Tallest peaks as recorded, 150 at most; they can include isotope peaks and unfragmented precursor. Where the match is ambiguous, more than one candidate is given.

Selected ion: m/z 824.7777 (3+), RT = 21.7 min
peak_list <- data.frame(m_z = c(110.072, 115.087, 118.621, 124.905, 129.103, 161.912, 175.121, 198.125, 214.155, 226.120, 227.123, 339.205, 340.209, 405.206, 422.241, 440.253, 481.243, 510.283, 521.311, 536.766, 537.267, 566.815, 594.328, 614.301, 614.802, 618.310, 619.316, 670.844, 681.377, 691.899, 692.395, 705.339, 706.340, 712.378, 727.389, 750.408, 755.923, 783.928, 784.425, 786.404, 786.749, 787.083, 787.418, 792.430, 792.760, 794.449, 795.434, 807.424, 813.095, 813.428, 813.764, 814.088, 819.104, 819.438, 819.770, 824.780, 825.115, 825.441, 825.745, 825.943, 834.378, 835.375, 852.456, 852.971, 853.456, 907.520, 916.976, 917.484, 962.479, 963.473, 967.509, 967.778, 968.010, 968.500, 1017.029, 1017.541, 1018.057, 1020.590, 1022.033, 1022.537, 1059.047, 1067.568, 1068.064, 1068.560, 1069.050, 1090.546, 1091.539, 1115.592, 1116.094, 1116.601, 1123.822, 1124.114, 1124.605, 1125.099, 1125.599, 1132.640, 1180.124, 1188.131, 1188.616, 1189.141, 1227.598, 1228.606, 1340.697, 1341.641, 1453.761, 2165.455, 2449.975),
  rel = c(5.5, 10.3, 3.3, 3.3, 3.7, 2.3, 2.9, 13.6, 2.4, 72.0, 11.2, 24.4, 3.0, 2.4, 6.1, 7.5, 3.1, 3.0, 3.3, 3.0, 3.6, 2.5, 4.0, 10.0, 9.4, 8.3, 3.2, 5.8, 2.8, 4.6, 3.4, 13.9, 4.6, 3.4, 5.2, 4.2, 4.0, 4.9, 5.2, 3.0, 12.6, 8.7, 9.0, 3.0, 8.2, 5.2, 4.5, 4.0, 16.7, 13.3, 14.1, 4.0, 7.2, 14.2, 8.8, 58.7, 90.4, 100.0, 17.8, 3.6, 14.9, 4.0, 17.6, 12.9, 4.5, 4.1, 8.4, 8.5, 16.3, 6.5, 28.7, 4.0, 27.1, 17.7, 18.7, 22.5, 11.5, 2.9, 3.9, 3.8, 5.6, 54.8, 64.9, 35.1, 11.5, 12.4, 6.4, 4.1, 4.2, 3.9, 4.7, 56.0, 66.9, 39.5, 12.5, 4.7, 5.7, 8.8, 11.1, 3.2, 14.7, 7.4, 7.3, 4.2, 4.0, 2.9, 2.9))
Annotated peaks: 175.121 [y1] | 618.310 [y6] | 705.339 [y7] | 834.378 [y8] | 962.479 [y9] | 1090.546 [y10] | 1227.598 [y11] | 614.301 [y11^2+] | 1340.697 [y12] | 670.844 [y12^2+] | 1453.761 [y13] | 727.389 [y13^2+] | 783.928 [y14^2+] | 852.456 [y15^2+] | 916.976 [y16^2+] | 967.509 [y17^2+] | 1017.029 [y18^2+] | 1067.568 [y19^2+] | 1124.114 [y20^2+] | 1188.131 [y21^2+] | 792.430 [y21^3+] | 226.120 [b2] | 339.205 [b3] | 440.253 [b4] | 510.283 [b9^2+] | 1132.640 [b10] | 566.815 [b10^2+] | 691.899 [b12^2+] | 755.923 [b13^2+] | 536.766 [y10-H2O^2+] | 537.267 [y10-NH3^2+] | 1059.047 [y19-NH3^2+] | 422.241 [b4-H2O] | 521.311 [b5-H2O] | 1115.592 [b10-NH3] | 198.125 [a2] | 819.104 [prec-NH3^3+] | 824.780 [prec^3+] | 481.243 [int TEHL] | 110.072 [immonium H] | 227.123 [b2 iso1] | 340.209 [b3 iso1] | 614.802 [y11^2+ iso1] | 619.316 [y6 iso1] | 692.395 [b12^2+ iso1] | 706.340 [y7 iso1] | 784.425 [y14^2+ iso1] | 792.760 [y21^3+ iso1] | 819.438 [prec-NH3^3+ iso1] | 819.770 [prec-NH3^3+ iso2] | 825.115 [prec^3+ iso1] | 825.441 [prec^3+ iso2] | 835.375 [y8 iso1] | 917.484 [y16^2+ iso1] | 968.010 [y17^2+ iso1] | 1068.064 [y19^2+ iso1] | 1068.560 [y19^2+ iso2] | 1116.601 [b10-NH3 iso1] | 1124.605 [y20^2+ iso1] | 1125.099 [y20^2+ iso2] | 1125.599 [y20^2+ iso3] | 1228.606 [y11 iso1]
Possible sequences:
* PQITVTEHLLLHQKESPMASGR (confident)
Molecular formula: C107H178N32O33S
Precursor error: +6.4 ppm
Cleavages seen: 17 of 21
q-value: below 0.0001
Source protein: Fructose-1,6-bisphosphatase class 1 (fbp, A0A4P6HQT0)
Protein positions: 2-23
Observed mass: 2471.311 Da

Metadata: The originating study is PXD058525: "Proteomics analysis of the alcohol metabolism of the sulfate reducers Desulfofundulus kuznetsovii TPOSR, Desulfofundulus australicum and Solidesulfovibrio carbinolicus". enzyme=trypsin. Recorded with HCD fragmentation (instrument: Orbitrap Exploris 480).